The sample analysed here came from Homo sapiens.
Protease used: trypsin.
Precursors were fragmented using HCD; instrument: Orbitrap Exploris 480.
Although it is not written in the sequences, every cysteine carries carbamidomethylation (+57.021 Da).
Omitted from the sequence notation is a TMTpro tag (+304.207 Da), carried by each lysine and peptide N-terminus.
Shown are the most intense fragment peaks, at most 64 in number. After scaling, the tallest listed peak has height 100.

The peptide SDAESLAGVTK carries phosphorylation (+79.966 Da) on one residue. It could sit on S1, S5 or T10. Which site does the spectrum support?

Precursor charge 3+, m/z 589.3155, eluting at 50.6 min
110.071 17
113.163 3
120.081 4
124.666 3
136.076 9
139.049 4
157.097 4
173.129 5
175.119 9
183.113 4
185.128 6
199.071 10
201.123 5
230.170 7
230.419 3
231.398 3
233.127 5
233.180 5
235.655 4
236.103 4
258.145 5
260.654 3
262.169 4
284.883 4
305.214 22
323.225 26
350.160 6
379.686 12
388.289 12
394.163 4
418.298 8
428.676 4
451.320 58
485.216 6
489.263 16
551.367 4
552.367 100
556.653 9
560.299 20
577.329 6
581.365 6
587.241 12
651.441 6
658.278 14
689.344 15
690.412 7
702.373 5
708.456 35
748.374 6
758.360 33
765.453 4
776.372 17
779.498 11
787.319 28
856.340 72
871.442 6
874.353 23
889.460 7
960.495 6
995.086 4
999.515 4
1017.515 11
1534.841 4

S1 bears the modification, and the peptide is S[Phospho]DAESLAGVTK. Putting the modification on S1 matches b2 at 587.241, b3 at 658.278 and b4 at 787.319; putting it on S5 does not. A fit to y2 at 552.367, y4 at 708.456 and b4 at 787.319 is obtained with S1 and not with T10.

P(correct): 99%
Ion assignments:
| m/z | ion |
|---|---|
| 157.10 | internal GV |
| 173.13 | internal SL-CO |
| 183.11 | internal SL-H2O |
| 185.13 | internal LA |
| 201.12 | internal SL |
| 258.15 | internal GVT |
| 305.21 | tag ion |
| 451.32 | y1 |
| 489.26 | b2-H3PO4 |
| 552.37 | y2 |
| 556.65 | precursor-H3PO4 3+ |
| 560.30 | b3-H3PO4 |
| 587.24 | b2 |
| 651.44 | y3 |
| 658.28 | b3 |
| 689.34 | b4-H3PO4 |
| 708.46 | y4 |
| 776.37 | b5-H3PO4 |
| 779.50 | y5 |
| 787.32 | b4 |
| 856.34 | b5-H2O |
| 874.35 | b5 |
| 889.46 | b6-H3PO4 |
| 960.50 | b7-H3PO4 |
| 1017.52 | b8-H3PO4 |